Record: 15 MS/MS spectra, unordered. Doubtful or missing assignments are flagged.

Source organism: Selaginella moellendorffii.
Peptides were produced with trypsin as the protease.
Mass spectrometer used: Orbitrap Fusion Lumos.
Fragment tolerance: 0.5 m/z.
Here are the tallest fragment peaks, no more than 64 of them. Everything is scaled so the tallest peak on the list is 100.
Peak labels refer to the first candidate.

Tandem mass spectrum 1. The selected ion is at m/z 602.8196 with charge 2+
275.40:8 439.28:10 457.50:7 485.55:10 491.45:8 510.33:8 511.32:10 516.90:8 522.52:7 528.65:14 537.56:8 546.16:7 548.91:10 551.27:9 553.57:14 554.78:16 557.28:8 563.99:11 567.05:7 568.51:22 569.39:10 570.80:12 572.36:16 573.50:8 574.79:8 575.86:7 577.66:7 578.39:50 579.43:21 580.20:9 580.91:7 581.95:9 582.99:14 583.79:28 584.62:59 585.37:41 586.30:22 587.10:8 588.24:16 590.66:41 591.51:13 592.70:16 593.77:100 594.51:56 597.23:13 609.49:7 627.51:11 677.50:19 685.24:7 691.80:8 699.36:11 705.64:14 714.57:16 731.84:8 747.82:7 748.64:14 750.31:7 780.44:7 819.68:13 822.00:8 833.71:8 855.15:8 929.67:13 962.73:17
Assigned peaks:
mz,ion
491.45,y5
578.39,y6
677.50,y7
748.64,y8
819.68,y9
457.50,b6
528.65,b7
627.51,b8
714.57,b9
439.28,b6-H2O
510.33,b7-H2O
609.49,b8-H2O
593.77,parent-H2O++
579.43,y6 iso1
Possible peptides:
1. AAAATAAVSSASAR [90%]
Calculated monoisotopic mass: 1203.6208 Da
Explained intensity: 30%

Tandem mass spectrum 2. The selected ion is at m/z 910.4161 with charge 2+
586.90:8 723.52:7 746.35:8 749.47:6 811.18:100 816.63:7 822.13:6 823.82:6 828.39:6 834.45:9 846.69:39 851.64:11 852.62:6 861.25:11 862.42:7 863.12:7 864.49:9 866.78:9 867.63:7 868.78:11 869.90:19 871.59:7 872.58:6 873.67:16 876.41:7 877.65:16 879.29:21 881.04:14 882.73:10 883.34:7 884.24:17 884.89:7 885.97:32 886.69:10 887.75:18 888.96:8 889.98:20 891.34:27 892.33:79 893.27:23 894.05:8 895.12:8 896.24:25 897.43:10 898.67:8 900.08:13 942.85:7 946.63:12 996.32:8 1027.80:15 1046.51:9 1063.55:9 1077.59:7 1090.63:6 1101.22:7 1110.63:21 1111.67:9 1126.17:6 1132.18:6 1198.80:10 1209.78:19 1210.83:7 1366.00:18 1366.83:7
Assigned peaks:
mz,ion
723.52,y7
1110.63,y10
1209.78,y11
1366.00,y13
811.18,y16++
846.69,y17++
1198.80,b13
1111.67,y10 iso1
1210.83,y11 iso1
1366.83,y13 iso1
Possible peptides:
1. GAAPSAGVVEEETSSGEDK [90%]
Calculated monoisotopic mass: 1818.8119 Da
Explained intensity: 26%

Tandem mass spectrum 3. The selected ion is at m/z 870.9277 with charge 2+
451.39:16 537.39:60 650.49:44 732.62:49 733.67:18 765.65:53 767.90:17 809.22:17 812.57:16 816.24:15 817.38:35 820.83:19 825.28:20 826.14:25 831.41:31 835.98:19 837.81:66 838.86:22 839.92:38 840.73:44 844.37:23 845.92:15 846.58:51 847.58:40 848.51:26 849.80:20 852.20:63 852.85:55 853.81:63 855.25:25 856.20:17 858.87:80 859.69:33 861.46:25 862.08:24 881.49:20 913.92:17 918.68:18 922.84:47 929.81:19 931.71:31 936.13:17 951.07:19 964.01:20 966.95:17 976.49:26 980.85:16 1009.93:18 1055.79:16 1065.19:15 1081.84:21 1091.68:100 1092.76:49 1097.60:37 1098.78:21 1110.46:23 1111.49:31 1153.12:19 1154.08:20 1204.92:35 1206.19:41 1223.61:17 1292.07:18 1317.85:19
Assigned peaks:
mz,ion
451.39,y3
732.62,y6
847.58,y7
976.49,y8
1091.68,y9
1204.92,y10
1317.85,y11
537.39,b5
650.49,b6
765.65,b7
862.08,parent-H2O++
733.67,y6 iso1
848.51,y7 iso1
1092.76,y9 iso1
Possible peptides:
1. [Gln->pyro-Glu]-QLAQLLDEDPALM[Oxidation]ER [99%]
Calculated monoisotopic mass: 1739.8400 Da
Explained intensity: 29%

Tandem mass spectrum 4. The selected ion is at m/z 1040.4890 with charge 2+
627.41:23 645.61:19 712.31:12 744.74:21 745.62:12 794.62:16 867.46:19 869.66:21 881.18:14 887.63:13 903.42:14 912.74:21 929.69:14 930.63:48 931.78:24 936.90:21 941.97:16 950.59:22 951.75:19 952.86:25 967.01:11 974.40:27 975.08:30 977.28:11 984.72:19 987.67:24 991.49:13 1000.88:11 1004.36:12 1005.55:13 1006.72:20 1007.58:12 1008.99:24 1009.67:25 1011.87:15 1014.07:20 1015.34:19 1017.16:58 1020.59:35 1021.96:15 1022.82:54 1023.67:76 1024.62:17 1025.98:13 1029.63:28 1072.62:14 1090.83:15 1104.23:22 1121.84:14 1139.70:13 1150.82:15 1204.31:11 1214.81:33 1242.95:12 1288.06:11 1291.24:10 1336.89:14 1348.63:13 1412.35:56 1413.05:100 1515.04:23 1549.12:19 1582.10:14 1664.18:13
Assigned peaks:
mz,ion
645.61,y6
744.74,y7
930.63,y9
1029.63,y10
794.62,b7
1150.82,b10
1336.89,b12
627.41,y6-H2O
745.62,y7 iso1
931.78,y9 iso1
Possible peptides:
1. AEAEVFM[Oxidation]QEVGEVLNDAGR [90%]
Calculated monoisotopic mass: 2078.9579 Da
Explained intensity: 16%

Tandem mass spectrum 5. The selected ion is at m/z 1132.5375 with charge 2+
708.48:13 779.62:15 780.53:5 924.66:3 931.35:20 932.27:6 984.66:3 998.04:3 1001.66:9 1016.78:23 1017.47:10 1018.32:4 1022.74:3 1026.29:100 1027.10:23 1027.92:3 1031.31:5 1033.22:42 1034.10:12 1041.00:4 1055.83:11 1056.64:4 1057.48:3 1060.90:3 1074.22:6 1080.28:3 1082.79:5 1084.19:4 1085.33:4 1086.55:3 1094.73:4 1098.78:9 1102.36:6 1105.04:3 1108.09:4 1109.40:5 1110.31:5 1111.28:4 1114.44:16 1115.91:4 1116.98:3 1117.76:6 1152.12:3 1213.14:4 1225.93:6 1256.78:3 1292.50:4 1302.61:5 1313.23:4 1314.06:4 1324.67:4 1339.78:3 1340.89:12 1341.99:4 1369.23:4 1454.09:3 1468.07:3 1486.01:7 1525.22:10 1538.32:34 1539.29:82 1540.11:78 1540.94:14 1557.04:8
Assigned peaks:
mz,ion
708.48,y6
779.62,y7
1055.83,y9
1225.93,y11
1340.89,y12
1454.09,y13
1001.66,y18++
924.66,b8
1486.01,b13
1557.04,b14
1022.74,b9-NH3
780.53,y7 iso1
1056.64,y9 iso1
1341.99,y12 iso1
Possible peptides:
1. VYSMDNTIDGLYIAPAFMDK [90%]
Calculated monoisotopic mass: 2263.0541 Da
Explained intensity: 15%

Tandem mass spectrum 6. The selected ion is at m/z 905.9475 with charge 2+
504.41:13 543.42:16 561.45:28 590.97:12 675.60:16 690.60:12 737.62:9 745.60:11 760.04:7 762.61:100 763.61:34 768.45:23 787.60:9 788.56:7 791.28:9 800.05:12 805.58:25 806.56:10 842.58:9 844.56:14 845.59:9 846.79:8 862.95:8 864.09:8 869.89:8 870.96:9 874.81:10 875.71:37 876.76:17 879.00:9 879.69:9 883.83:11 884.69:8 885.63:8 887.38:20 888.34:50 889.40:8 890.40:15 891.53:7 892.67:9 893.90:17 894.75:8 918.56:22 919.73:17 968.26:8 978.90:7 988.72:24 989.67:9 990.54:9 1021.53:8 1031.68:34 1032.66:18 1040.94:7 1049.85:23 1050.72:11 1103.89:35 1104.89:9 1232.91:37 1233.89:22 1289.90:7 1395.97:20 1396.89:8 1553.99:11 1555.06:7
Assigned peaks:
mz,ion
504.41,y4
675.60,y6
762.61,y7
875.71,y8
988.72,y9
1103.89,y10
1232.91,y11
1395.97,y12
1553.99,y14
1049.85,b9
745.60,y7-NH3
690.60,b6-H2O
805.58,b7-H2O
918.56,b8-H2O
1031.68,b9-H2O
1289.90,b12-H2O
1021.53,a9
561.45,y5 or b5-H2O
763.61,y7 iso1
876.76,y8 iso1
989.67,y9 iso1
1050.72,b9 iso1
1104.89,y10 iso1
1233.89,y11 iso1
1396.89,y12 iso1
1555.06,y14 iso1
Possible peptides:
1. EQGTYEDLISNGPLFK [99%]
Calculated monoisotopic mass: 1809.8785 Da
Explained intensity: 57%

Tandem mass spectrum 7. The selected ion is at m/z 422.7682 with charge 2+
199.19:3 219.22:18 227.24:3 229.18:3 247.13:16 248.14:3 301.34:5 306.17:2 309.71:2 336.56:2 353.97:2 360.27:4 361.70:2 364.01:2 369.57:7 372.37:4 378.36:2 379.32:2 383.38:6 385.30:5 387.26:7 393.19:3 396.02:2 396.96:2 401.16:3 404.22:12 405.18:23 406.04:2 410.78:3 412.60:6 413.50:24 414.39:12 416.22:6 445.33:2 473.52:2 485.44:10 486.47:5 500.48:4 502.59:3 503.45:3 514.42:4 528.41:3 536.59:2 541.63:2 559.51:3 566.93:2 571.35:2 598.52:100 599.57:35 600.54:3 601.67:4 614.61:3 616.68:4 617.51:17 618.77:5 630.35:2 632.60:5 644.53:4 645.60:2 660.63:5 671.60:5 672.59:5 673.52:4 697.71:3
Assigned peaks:
mz,ion
301.34,y3
372.37,y4
485.44,y5
598.52,y6
247.13,b2
360.27,b3
473.52,b4
229.18,b2-H2O
219.22,a2
599.57,y6 iso1
Possible peptides:
1. FVIIAGPK [98%]
Calculated monoisotopic mass: 843.5218 Da
Explained intensity: 43%

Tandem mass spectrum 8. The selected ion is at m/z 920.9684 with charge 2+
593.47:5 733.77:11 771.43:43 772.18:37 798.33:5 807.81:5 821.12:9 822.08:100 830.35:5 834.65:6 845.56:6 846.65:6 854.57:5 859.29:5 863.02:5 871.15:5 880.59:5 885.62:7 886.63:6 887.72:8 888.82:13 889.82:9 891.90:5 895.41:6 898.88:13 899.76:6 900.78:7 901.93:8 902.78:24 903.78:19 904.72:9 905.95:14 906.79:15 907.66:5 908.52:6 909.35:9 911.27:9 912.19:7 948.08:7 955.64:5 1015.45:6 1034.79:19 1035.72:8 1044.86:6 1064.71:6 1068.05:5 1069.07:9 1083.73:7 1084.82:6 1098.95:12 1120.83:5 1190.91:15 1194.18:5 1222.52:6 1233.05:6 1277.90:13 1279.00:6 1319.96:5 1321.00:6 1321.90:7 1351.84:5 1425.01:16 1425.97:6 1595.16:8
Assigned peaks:
mz,ion
906.79,y7
1034.79,y8
1190.91,y10
1277.90,y11
1425.01,y12
1595.16,y14
798.33,y14++
1064.71,b10
1321.90,b12-H2O
907.66,y7 iso1
1035.72,y8 iso1
1279.00,y11 iso1
1425.97,y12 iso1
Possible peptides:
1. VM[Oxidation]GLFSGVQEQFEVVR [99%]
Calculated monoisotopic mass: 1839.9189 Da
Explained intensity: 19%

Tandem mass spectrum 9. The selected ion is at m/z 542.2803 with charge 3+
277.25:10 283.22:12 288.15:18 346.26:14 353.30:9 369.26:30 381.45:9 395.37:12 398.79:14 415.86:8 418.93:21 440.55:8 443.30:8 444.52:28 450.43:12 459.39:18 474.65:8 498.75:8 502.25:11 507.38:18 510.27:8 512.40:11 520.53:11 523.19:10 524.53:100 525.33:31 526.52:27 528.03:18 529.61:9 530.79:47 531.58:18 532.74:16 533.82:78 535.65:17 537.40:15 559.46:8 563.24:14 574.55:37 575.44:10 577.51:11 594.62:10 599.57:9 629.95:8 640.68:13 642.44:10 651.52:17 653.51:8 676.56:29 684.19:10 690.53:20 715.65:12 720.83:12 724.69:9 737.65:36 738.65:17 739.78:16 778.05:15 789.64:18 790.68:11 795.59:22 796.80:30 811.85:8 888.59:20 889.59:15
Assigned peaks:
mz,ion
346.26,y3
459.39,y4
574.55,y5
737.65,y6
369.26,y6++
418.93,y7++
676.56,b7
789.64,b8
395.37,b8++
888.59,b9
640.68,b12++
575.44,y5 iso1
738.65,y6 iso1
790.68,b8 iso1
Possible peptides:
1. IASAGFEIVYDINGR [99%]
Calculated monoisotopic mass: 1623.8257 Da
Explained intensity: 25%

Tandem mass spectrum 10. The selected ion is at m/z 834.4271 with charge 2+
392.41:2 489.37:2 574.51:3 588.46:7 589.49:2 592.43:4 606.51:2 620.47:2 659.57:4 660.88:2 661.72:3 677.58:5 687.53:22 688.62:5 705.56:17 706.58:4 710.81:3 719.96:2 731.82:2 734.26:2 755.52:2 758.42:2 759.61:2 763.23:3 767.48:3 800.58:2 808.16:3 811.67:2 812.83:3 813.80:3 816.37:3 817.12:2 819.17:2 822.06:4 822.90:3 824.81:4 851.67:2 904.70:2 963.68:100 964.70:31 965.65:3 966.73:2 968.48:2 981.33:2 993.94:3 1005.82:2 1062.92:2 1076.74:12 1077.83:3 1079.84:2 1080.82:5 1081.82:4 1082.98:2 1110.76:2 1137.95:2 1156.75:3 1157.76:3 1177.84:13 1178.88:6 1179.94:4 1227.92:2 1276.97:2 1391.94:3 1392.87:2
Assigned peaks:
mz,ion
489.37,y5
620.47,y6
767.48,y7
963.68,y9
1076.74,y10
1177.84,y11
1276.97,y12
1391.94,y13
392.41,b3
592.43,b5
705.56,b6
574.51,b5-H2O
687.53,b6-H2O
677.58,a6
688.62,b6-H2O iso1
706.58,b6 iso1
964.70,y9 iso1
1077.83,y10 iso1
1178.88,y11 iso1
1392.87,y13 iso1
Possible peptides:
1. YLDVTIPVFMGADAR [99%]
Calculated monoisotopic mass: 1666.8389 Da
Explained intensity: 67%

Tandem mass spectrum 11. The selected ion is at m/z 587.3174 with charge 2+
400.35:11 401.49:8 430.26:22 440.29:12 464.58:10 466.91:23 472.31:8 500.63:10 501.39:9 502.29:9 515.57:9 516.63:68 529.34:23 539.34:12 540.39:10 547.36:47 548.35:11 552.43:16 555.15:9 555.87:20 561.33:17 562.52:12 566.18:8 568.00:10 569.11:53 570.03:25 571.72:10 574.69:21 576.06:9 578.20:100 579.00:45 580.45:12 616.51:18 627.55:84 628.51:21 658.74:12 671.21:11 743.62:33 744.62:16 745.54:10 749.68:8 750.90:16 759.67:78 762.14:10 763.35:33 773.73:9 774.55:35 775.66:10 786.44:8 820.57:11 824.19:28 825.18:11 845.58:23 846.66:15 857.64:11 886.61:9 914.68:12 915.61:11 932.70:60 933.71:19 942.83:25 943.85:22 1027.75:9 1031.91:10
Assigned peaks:
mz,ion
627.55,y5
774.55,y6
845.58,y7
932.70,y8
466.91,y8++
516.63,y9++
400.35,b5
547.36,b6
886.61,b9
529.34,b6-H2O
578.20,parent-H2O++
548.35,b6 iso1
628.51,y5 iso1
775.66,y6 iso1
846.66,y7 iso1
933.71,y8 iso1
Possible peptides:
1. AAVSAM[Oxidation]PELLR [70%]

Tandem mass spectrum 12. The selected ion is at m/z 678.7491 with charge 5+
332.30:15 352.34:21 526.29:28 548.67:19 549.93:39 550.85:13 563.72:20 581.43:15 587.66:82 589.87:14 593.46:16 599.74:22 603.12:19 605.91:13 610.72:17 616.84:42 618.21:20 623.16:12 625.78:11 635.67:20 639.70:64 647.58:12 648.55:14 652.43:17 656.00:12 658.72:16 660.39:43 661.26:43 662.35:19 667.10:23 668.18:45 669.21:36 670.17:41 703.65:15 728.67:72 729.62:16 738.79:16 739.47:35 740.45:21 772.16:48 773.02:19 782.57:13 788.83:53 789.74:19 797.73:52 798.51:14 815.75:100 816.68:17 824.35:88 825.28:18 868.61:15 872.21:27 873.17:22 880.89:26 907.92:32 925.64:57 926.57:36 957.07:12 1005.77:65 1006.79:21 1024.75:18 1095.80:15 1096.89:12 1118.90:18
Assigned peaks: no assignments
Possible peptides: no peptide assigned

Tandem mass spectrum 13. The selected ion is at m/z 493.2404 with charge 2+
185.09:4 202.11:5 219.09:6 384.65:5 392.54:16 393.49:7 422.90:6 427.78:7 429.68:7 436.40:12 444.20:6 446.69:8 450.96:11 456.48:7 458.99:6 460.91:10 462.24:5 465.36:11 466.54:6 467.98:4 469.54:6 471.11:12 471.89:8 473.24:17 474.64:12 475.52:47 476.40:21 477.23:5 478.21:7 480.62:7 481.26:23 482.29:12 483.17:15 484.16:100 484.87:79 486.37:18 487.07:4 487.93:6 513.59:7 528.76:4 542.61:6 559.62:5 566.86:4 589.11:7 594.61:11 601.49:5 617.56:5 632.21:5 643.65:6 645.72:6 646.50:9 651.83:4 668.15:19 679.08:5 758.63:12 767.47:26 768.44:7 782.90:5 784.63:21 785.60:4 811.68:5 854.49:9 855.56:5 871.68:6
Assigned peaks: no assignments
Possible peptides: unassigned

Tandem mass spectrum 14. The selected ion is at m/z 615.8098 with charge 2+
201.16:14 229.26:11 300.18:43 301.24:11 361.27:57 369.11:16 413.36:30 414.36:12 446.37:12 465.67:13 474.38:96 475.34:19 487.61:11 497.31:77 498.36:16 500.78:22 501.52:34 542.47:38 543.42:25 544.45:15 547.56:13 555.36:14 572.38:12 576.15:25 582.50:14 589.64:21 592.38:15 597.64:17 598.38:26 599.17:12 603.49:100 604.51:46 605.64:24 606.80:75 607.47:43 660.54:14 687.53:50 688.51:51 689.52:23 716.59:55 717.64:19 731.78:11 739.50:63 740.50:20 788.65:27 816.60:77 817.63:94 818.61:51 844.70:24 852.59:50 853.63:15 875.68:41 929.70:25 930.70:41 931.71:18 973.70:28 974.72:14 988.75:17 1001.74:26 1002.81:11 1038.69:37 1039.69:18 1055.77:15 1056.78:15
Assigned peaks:
mz,ion
361.27,y2
474.38,y3
603.49,y4
716.59,y5
844.70,y6
973.70,y7
487.61,y7++
497.31,b4-H2O
739.50,b6-H2O
852.59,b7-H2O
606.80,parent-H2O++
475.34,y3 iso1
604.51,y4 iso1
717.64,y5 iso1
740.50,b6-H2O iso1
853.63,b7-H2O iso1
974.72,y7 iso1
Possible peptides:
1. EQEQLELWR [98%]
Calculated monoisotopic mass: 1229.6041 Da
Explained intensity: 39%

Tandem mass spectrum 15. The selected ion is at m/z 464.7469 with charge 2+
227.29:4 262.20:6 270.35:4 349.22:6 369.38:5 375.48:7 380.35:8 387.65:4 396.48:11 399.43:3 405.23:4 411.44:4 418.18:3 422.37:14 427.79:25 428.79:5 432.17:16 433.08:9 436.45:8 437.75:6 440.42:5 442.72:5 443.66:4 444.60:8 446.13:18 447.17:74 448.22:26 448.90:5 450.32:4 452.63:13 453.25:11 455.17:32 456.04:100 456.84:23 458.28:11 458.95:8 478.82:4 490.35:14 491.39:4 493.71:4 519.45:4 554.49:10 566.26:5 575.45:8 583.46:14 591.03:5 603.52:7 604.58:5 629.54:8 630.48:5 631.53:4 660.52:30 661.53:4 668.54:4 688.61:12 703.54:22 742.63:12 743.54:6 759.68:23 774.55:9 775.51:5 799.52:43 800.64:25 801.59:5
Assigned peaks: no assignments
Possible peptides: none found